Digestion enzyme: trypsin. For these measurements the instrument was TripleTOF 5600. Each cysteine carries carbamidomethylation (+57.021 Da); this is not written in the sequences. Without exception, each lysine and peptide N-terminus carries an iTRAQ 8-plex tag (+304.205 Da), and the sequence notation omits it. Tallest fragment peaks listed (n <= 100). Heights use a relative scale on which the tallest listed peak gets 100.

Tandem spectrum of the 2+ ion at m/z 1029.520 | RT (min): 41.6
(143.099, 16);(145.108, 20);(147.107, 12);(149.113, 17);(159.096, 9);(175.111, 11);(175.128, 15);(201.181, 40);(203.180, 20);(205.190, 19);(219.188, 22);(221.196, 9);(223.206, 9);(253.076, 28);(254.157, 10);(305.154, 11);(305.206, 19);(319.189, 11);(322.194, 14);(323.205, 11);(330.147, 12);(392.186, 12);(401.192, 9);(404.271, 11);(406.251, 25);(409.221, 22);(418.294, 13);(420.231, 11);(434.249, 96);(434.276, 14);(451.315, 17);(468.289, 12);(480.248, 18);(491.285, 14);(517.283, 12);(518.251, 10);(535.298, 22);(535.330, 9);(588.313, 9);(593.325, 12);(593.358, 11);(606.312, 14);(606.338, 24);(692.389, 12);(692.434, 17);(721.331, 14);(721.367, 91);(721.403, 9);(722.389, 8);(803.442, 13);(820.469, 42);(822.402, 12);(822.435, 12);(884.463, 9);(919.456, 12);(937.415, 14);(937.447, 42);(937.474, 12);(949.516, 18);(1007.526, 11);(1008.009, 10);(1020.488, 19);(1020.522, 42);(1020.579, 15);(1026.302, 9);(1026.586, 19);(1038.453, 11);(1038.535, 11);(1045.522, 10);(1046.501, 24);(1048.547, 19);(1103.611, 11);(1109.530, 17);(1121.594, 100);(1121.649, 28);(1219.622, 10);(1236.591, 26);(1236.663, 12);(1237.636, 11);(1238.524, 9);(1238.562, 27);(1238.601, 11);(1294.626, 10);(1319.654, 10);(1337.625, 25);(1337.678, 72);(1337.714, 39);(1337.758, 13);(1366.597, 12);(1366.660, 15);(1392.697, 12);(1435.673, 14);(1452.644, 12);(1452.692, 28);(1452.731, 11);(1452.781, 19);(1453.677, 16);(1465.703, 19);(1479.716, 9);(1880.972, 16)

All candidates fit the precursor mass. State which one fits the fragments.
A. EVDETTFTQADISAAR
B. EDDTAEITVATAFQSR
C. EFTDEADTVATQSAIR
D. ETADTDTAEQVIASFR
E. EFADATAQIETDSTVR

Result: D, ETADTDTAEQVIASFR.

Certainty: 99%
Explained peaks: 409.221: y3 | 480.248: y4 | 820.469: y7 | 949.516: y8 | 1121.594: y10 | 1337.678: y12 | 1452.692: y13 | 434.249: b1 | 535.298: b2 | 606.338: b3 | 721.367: b4 | 822.402: b5 | 937.447: b6 | 1109.530: b8 | 1238.562: b9 | 1465.703: b11 | 392.186: y3-NH3 | 803.442: y7-NH3 | 1319.654: y12-H2O | 1435.673: y13-NH3 | 517.283: b2-H2O | 1020.488: b7-H2O | 1020.522: precursor-H2O^2